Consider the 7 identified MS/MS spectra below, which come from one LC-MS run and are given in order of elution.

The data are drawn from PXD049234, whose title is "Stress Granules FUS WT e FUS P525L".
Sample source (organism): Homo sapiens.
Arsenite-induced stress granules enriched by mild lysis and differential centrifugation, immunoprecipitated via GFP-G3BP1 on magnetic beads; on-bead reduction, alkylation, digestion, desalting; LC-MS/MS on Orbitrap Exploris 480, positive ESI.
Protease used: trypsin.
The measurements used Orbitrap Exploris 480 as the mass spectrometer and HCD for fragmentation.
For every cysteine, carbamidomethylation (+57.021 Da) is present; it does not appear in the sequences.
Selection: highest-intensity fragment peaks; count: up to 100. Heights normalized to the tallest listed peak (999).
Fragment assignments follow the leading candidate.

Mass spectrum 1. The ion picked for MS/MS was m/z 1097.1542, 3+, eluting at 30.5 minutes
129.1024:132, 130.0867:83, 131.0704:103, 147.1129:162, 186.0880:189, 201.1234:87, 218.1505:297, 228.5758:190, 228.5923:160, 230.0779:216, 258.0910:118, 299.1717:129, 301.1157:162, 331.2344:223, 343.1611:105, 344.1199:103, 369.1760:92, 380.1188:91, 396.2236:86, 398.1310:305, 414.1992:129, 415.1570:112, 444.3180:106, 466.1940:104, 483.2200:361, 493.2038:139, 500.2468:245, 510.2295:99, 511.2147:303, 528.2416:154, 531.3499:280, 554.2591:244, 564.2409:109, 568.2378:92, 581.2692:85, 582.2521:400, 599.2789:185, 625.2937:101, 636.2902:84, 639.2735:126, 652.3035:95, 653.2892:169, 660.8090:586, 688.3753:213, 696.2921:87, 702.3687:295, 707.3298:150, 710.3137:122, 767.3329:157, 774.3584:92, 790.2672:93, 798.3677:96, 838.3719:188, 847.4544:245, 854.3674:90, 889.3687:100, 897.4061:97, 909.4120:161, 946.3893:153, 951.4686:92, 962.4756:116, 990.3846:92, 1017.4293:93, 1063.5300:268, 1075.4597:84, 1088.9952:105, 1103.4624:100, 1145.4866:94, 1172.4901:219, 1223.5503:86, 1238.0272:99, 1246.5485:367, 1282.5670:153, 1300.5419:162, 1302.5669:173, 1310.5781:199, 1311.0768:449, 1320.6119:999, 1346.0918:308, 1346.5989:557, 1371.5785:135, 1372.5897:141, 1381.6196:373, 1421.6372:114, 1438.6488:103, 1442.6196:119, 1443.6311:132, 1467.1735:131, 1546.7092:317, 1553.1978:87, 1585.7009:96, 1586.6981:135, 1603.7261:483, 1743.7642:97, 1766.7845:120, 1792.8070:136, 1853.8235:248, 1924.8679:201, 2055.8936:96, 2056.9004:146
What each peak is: 129.1024 is y1-H2O, 130.0867 is y1-NH3, 147.1129 is y1, 186.0880 is b2, 201.1234 is y2-NH3, 218.1505 is y2, 230.0779 is int ND, 258.0910 is int PC, 299.1717 is int GGLA, 301.1157 is b3, 331.2344 is y3, 343.1611 is int DGGL, 344.1199 is int NDGG, 398.1310 is b5-NH3, 415.1570 is b5, 444.3180 is y4, 500.2468 is a6, 510.2295 is b6-H2O, 511.2147 is b6-NH3, 528.2416 is b6, 531.3499 is y5, 568.2378 is int PAMHM, 581.2692 is b7-H2O, 582.2521 is b7-NH3, 599.2789 is b7, 639.2735 is int PAMHMA, 652.3035 is b8-H2O, 653.2892 is b8-NH3, 660.8090 is y12++, 710.3137 is b9-NH3, 798.3677 is b10, 847.4544 is y8, 962.4756 is y9, 1063.5300 is y10, 1223.5503 is y11, 1238.0272 is y23-NH3++, 1246.5485 is y23++, 1310.5781 is y25++, 1311.0768 is y25++ 13C, 1320.6119 is y12, 1346.0918 is y26++, 1346.5989 is y26++ 13C, 1381.6196 is y27++, 1546.7092 is y14, 1585.7009 is y15-H2O, 1586.6981 is y15-NH3, 1603.7261 is y15, 1743.7642 is b19, 1766.7845 is y16, 1853.8235 is y17, 1924.8679 is y18, 2055.8936 is y19, 2056.9004 is y19 13C
Peptide: ANDGGLAAGAPAMHMASYGPEPCTDNSDSLIAK (confident)
Calculated monoisotopic mass: 3288.4486 Da | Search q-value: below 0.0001 | Precursor neutral mass: 3288.441 Da

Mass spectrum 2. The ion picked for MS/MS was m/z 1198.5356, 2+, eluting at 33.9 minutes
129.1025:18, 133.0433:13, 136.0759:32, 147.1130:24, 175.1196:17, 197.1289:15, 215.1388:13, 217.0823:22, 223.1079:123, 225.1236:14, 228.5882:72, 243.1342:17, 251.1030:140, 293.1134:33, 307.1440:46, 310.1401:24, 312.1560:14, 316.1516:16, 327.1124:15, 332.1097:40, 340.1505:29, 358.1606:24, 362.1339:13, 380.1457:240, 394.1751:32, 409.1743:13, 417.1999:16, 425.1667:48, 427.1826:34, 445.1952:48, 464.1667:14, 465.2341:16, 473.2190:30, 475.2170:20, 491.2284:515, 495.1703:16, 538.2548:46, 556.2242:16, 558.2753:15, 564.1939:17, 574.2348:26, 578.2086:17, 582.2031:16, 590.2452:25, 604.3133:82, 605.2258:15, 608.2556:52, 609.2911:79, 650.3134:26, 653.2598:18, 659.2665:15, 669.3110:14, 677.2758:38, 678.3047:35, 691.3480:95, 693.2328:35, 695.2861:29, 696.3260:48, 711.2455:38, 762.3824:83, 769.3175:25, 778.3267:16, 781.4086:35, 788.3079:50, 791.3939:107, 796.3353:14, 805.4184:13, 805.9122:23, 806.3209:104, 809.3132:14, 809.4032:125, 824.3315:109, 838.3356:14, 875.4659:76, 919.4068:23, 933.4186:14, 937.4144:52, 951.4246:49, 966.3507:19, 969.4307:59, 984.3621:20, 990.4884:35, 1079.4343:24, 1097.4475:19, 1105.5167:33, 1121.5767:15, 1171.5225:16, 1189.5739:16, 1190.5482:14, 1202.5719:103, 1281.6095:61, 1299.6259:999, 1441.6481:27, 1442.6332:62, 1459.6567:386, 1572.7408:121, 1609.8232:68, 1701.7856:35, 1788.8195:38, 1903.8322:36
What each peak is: 129.1025 is y1-H2O, 133.0433 is imm(C(cam)), 136.0759 is imm(Y), 147.1130 is y1, 215.1388 is int EI-CO, 217.0823 is int SE, 223.1079 is a2, 225.1236 is int EI-H2O, 243.1342 is int EI, 251.1030 is b2, 293.1134 is int YE, 307.1440 is y2, 310.1401 is int PPD, 316.1516 is int IDS, 332.1097 is int DSE, 340.1505 is int EID-H2O, 358.1606 is int EID, 362.1339 is b3-H2O, 380.1457 is b3, 394.1751 is y3, 425.1667 is int PPDD, 445.1952 is int EIDS, 473.2190 is y4-H2O, 475.2170 is b4-H2O, 491.2284 is y4, 538.2548 is int PPDDL, 590.2452 is b5-H2O, 604.3133 is y5, 608.2556 is b5, 609.2911 is int PPDDLA, 650.3134 is y12++, 677.2758 is b6-H2O, 691.3480 is y6, 695.2861 is b6, 762.3824 is y7, 796.3353 is a7, 806.3209 is b7-H2O, 824.3315 is b7, 875.4659 is y8, 919.4068 is b8-H2O, 937.4144 is b8, 990.4884 is y9, 1079.4343 is b9-H2O, 1097.4475 is b9, 1105.5167 is y10, 1202.5719 is y11, 1281.6095 is y12-H2O, 1299.6259 is y12, 1441.6481 is y13-H2O, 1442.6332 is y13-NH3, 1459.6567 is y13, 1572.7408 is y14, 1701.7856 is y15, 1788.8195 is y16, 1903.8322 is y17
Peptide: SYEIDSEICPPDDLASLPSCK (confident)
Calculated monoisotopic mass: 2395.0559 Da | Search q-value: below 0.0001 | Precursor neutral mass: 2395.057 Da

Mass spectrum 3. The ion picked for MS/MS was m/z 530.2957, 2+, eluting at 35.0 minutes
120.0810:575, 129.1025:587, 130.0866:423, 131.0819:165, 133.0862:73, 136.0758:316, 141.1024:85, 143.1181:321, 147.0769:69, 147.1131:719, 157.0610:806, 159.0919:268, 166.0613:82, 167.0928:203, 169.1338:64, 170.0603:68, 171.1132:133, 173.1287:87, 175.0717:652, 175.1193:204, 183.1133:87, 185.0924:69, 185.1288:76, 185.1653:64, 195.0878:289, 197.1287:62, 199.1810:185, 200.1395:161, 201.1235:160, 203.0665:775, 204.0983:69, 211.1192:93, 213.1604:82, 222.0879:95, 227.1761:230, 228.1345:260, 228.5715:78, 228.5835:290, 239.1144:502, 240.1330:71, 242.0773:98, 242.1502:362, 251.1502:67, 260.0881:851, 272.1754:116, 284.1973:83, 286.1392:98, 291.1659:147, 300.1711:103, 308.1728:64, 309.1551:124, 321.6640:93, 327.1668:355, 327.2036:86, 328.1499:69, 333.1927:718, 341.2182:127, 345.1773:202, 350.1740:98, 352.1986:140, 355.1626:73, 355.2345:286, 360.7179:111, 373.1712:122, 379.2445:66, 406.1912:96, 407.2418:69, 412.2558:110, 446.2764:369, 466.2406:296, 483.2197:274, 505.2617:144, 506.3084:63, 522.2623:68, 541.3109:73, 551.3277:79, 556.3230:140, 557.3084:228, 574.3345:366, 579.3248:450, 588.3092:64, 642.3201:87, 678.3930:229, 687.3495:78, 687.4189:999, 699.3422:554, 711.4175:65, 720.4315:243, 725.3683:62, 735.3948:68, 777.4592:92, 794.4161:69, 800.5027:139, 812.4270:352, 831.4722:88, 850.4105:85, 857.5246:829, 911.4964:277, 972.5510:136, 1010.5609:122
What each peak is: 129.1025 is y1-H2O, 130.0866 is y1-NH3, 147.1131 is y1, 159.0919 is imm(W), 175.0717 is a2, 203.0665 is b2, 242.0773 is b3-H2O, 260.0881 is b3, 284.1973 is int GLL, 286.1392 is int DGL, 333.1927 is y2, 345.1773 is a4, 355.1626 is b4-H2O, 355.2345 is int LLQ, 373.1712 is b4, 412.2558 is int GLLQ, 446.2764 is y3, 541.3109 is int LQLW, 556.3230 is y4-H2O, 557.3084 is y4-NH3, 574.3345 is y4, 687.4189 is y5, 800.5027 is y6, 857.5246 is y7, 972.5510 is y8
Peptide: SDGLLQLWK (confident)
Calculated monoisotopic mass: 1058.5760 Da | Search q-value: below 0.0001 | Precursor neutral mass: 1058.577 Da

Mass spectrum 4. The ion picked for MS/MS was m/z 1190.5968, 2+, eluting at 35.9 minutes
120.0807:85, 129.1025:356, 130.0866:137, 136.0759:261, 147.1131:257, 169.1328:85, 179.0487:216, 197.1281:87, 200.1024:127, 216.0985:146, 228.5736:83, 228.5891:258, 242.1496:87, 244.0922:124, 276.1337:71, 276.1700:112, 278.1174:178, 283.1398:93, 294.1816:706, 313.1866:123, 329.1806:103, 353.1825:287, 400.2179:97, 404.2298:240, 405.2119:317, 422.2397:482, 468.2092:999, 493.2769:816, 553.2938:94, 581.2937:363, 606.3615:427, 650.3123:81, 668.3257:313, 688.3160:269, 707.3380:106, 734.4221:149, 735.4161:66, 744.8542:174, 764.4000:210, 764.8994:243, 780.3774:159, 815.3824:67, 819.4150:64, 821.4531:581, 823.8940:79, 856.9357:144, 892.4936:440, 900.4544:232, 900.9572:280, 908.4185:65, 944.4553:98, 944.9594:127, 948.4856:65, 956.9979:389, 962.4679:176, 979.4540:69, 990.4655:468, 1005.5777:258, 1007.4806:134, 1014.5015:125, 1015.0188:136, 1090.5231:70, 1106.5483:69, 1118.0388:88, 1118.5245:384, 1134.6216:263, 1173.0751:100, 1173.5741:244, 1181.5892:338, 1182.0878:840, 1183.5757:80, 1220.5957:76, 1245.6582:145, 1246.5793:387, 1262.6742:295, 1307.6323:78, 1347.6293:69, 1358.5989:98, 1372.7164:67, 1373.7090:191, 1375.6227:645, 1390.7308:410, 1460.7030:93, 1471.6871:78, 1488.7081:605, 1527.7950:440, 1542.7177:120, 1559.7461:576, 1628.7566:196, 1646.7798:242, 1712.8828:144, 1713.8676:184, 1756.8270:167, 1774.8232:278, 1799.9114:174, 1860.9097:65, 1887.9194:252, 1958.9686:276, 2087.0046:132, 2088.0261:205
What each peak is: 120.0807 is imm(F), 129.1025 is y1-H2O, 130.0866 is y1-NH3, 147.1131 is y1, 197.1281 is a2, 200.1024 is int AQ, 216.0985 is int SQ, 242.1496 is int LQ, 244.0922 is int QD, 276.1337 is int QF, 276.1700 is y2-H2O, 294.1816 is y2, 313.1866 is int QLA, 329.1806 is int SQL, 353.1825 is b3, 400.2179 is int LASQ, 404.2298 is y3-H2O, 405.2119 is y3-NH3, 422.2397 is y3, 468.2092 is b4, 493.2769 is y4, 581.2937 is b5, 606.3615 is y5, 650.3123 is b6-H2O, 668.3257 is b6, 688.3160 is b12++, 707.3380 is b7-H2O, 734.4221 is y6, 744.8542 is b13++, 764.4000 is y13++, 764.8994 is y13++ 13C, 780.3774 is b14++, 815.3824 is b15-NH3++, 821.4531 is y7, 823.8940 is b15++, 856.9357 is y15++, 892.4936 is y8, 900.4544 is y16++, 900.9572 is y16++ 13C, 944.4553 is b17++, 944.9594 is b17++ 13C, 948.4856 is y17-NH3++, 956.9979 is y17++, 962.4679 is a9, 990.4655 is b9, 1005.5777 is y9, 1090.5231 is a10, 1118.5245 is b10, 1134.6216 is y10, 1181.5892 is prec-H2O++, 1182.0878 is prec-NH3++, 1245.6582 is y11-NH3, 1246.5793 is b11, 1262.6742 is y11, 1347.6293 is a12, 1358.5989 is b12-NH3, 1372.7164 is y12-H2O, 1373.7090 is y12-NH3, 1375.6227 is b12, 1390.7308 is y12, 1471.6871 is b13-NH3, 1488.7081 is b13, 1527.7950 is y13, 1542.7177 is b14-NH3, 1559.7461 is b14, 1628.7566 is b15-H2O, 1646.7798 is b15, 1712.8828 is y15, 1756.8270 is b16-H2O, 1774.8232 is b16, 1799.9114 is y16, 1887.9194 is b17, 1958.9686 is b18, 2087.0046 is b19
Peptide: [Gln->pyro-Glu]-QLQDLSGQHQQELASQLAQFK (confident)
Calculated monoisotopic mass: 2379.1819 Da | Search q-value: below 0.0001 | Precursor neutral mass: 2379.179 Da

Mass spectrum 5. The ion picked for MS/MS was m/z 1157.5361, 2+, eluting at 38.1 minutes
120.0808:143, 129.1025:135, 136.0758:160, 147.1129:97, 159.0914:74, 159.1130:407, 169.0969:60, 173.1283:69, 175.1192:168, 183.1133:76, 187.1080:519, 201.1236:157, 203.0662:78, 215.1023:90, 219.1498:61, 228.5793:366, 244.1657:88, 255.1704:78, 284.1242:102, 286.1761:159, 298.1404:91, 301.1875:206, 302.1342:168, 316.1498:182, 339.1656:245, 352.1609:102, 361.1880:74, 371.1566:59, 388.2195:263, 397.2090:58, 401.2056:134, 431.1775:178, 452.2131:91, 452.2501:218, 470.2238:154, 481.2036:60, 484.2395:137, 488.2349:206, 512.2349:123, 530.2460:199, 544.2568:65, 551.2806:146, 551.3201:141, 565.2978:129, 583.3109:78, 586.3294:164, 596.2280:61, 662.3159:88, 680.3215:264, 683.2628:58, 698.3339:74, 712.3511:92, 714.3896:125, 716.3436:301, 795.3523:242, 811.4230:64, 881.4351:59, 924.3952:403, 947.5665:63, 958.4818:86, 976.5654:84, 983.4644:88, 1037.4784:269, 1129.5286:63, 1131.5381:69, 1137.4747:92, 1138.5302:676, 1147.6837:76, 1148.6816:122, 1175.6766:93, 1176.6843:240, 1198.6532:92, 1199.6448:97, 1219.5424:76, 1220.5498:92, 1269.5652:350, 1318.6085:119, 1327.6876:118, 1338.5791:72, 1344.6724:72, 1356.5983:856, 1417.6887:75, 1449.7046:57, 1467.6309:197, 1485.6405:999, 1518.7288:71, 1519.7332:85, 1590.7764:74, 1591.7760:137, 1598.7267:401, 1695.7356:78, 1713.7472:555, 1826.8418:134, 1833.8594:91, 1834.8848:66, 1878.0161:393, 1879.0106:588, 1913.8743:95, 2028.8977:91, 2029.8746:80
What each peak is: 129.1025 is y1-H2O, 136.0758 is imm(Y), 147.1129 is y1, 159.1130 is a2, 169.0969 is b2-H2O, 173.1283 is int SL-CO, 183.1133 is int SL-H2O, 187.1080 is b2, 201.1236 is int SL, 203.0662 is int DS, 215.1023 is int VD, 244.1657 is y2, 284.1242 is int VDS-H2O, 286.1761 is b3, 298.1404 is int DSL-H2O, 301.1875 is y3, 302.1342 is int VDS, 316.1498 is int DSL, 388.2195 is y4, 401.2056 is b4, 431.1775 is int DSLD, 470.2238 is b5-H2O, 488.2349 is b5, 551.2806 is y5, 583.3109 is b6-H2O, 662.3159 is y6-H2O, 680.3215 is y6, 698.3339 is b7-H2O, 716.3436 is b7, 795.3523 is y7, 811.4230 is b8-H2O, 924.3952 is y8, 958.4818 is b9, 1037.4784 is y9, 1138.5302 is y10, 1269.5652 is y11, 1338.5791 is y12-H2O, 1356.5983 is y12, 1467.6309 is y13-H2O, 1485.6405 is y13, 1519.7332 is b14, 1598.7267 is y14, 1695.7356 is y15-H2O, 1713.7472 is y15, 1826.8418 is y16, 1913.8743 is y17, 2028.8977 is y18
Peptide: SVVDSLDIESMTIEDEYSGPK (confident)
Calculated monoisotopic mass: 2313.0570 Da | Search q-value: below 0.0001 | Precursor neutral mass: 2313.058 Da

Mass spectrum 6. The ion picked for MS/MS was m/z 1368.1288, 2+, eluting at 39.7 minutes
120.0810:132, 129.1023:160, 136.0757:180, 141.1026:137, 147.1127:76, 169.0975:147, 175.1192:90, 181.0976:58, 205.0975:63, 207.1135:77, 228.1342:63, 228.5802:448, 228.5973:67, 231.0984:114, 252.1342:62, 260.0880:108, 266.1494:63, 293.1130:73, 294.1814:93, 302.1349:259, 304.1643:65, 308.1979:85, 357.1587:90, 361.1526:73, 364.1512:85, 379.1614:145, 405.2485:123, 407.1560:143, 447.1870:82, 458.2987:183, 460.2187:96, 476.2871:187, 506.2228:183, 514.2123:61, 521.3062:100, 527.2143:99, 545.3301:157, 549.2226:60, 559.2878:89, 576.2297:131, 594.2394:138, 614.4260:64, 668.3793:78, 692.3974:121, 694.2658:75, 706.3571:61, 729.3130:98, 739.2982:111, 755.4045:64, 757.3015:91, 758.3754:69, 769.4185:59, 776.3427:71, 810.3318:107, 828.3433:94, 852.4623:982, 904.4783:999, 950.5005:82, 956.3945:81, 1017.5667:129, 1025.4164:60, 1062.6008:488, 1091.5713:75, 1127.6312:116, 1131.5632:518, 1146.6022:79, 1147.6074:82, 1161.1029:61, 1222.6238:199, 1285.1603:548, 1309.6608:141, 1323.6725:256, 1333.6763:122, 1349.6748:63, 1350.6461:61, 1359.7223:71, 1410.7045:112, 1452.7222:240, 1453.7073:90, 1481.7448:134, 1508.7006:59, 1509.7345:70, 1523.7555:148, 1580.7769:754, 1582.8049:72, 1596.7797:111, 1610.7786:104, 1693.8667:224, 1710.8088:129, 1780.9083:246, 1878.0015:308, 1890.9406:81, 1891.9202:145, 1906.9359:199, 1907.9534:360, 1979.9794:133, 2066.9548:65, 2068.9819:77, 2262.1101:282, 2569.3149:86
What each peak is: 120.0810 is imm(F), 129.1023 is y1-H2O, 136.0757 is imm(Y), 147.1127 is y1, 260.0880 is b3, 304.1643 is int GFV, 357.1587 is int CPV, 379.1614 is a4, 407.1560 is b4, 447.1870 is int PDFS, 458.2987 is y4, 506.2228 is b5, 545.3301 is y5, 692.3974 is y6, 904.4783 is y8, 1017.5667 is y9, 1146.6022 is y10, 1147.6074 is y10 13C, 1309.6608 is y11, 1410.7045 is y12, 1481.7448 is y13, 1596.7797 is y14, 1710.8088 is y15, 1906.9359 is y17, 1907.9534 is y17 13C, 2066.9548 is y18
Peptide: SDGFVYCPVNDATYEIPDFSPTIK (confident)
Calculated monoisotopic mass: 2734.2472 Da | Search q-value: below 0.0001 | Precursor neutral mass: 2734.243 Da

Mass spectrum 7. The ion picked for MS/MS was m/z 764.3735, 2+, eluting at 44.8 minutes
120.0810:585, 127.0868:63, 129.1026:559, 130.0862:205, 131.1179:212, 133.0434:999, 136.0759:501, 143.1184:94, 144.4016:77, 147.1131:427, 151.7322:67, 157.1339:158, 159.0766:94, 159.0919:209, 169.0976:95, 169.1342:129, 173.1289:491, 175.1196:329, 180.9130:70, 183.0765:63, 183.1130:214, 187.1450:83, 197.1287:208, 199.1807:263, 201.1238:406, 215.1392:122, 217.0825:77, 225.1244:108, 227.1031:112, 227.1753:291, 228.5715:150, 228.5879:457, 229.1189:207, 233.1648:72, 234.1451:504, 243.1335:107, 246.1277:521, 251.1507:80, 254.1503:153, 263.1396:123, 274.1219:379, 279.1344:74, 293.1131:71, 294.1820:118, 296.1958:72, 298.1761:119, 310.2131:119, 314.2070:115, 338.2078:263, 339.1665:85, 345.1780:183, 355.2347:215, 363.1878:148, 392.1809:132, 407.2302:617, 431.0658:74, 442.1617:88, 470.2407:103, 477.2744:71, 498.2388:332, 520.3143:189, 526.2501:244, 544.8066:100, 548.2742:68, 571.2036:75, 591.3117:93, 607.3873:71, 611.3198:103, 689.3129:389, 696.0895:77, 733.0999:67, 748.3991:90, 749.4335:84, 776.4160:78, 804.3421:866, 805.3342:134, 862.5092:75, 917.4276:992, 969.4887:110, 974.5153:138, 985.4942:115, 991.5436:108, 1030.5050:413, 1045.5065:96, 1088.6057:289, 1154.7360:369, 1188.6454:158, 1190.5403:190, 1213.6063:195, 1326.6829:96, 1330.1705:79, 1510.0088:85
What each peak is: 129.1026 is y1-H2O, 130.0862 is y1-NH3, 133.0434 is imm(C(cam)), 136.0759 is imm(Y), 147.1131 is y1, 197.1287 is a2, 225.1244 is b2, 234.1451 is y2, 310.2131 is a3, 338.2078 is b3, 345.1780 is y3-H2O, 363.1878 is y3, 392.1809 is int IDY, 442.1617 is int DYY, 470.2407 is a4, 498.2388 is b4, 526.2501 is y4, 571.2036 is int DYYE, 611.3198 is b5, 689.3129 is y5, 804.3421 is y6, 917.4276 is y7, 1030.5050 is y8, 1190.5403 is y9
Peptide: [Gln->pyro-Glu]-QLLCLIDYYESK (confident)
Calculated monoisotopic mass: 1526.7327 Da | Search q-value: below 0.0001 | Precursor neutral mass: 1526.732 Da